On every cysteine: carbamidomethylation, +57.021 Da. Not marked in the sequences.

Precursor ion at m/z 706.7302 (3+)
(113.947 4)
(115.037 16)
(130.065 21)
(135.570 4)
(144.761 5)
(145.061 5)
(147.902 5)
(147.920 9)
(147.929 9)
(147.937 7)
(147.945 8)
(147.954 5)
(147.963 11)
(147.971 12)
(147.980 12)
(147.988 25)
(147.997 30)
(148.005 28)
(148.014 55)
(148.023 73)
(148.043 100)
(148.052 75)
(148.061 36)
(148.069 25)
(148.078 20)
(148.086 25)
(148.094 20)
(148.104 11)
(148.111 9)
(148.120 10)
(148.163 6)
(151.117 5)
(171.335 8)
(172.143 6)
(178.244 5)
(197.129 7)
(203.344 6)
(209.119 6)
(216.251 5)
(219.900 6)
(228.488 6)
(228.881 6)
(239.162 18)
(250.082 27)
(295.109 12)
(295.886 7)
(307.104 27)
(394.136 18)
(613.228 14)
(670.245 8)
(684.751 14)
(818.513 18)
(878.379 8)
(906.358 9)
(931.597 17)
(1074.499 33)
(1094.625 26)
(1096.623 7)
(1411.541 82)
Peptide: R[Label:13C(6)15N(4)]PILQSLLLPVMDQDYAK[Label:13C(6)15N(2)]
Posterior probability: 40%
Neutral mass: 2117.169 Da
Peak assignments:
(113.947 4) <unassigned>
(115.037 16) <unassigned>
(130.065 21) <unassigned>
(135.570 4) <unassigned>
(144.761 5) <unassigned>
(145.061 5) <unassigned>
(147.902 5) <unassigned>
(147.920 9) <unassigned>
(147.929 9) <unassigned>
(147.937 7) <unassigned>
(147.945 8) <unassigned>
(147.954 5) <unassigned>
(147.963 11) <unassigned>
(147.971 12) <unassigned>
(147.980 12) <unassigned>
(147.988 25) <unassigned>
(147.997 30) <unassigned>
(148.005 28) <unassigned>
(148.014 55) <unassigned>
(148.023 73) <unassigned>
(148.043 100) <unassigned>
(148.052 75) <unassigned>
(148.061 36) <unassigned>
(148.069 25) <unassigned>
(148.078 20) <unassigned>
(148.086 25) <unassigned>
(148.094 20) <unassigned>
(148.104 11) <unassigned>
(148.111 9) <unassigned>
(148.120 10) <unassigned>
(148.163 6) <unassigned>
(151.117 5) <unassigned>
(171.335 8) <unassigned>
(172.143 6) <unassigned>
(178.244 5) <unassigned>
(197.129 7) <unassigned>
(203.344 6) <unassigned>
(209.119 6) <unassigned>
(216.251 5) <unassigned>
(219.900 6) <unassigned>
(228.488 6) <unassigned>
(228.881 6) <unassigned>
(239.162 18) <unassigned>
(250.082 27) <unassigned>
(295.109 12) <unassigned>
(295.886 7) <unassigned>
(307.104 27) <unassigned>
(394.136 18) <unassigned>
(613.228 14) <unassigned>
(670.245 8) <unassigned>
(684.751 14) <unassigned>
(818.513 18) <b7>
(878.379 8) <y7>
(906.358 9) <unassigned>
(931.597 17) <b8>
(1074.499 33) <y9>
(1094.625 26) <unassigned>
(1096.623 7) <unassigned>
(1411.541 82) <unassigned>

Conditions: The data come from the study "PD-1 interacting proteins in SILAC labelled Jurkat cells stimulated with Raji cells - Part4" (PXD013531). The sample under study is from Homo sapiens. Sample conditions: strain: Jurkat T cells with heavy-labelled Raji B cells; material: PD-1-OST affinity-purified complexes from cell lysate; extract: Strep-Tactin affinity purification. Enzymatic digestion was performed using trypsin. Spectra from Orbitrap Fusion Lumos. Peaks come from MaxQuant's processed lists, in which most multiply charged fragments are given as 1+.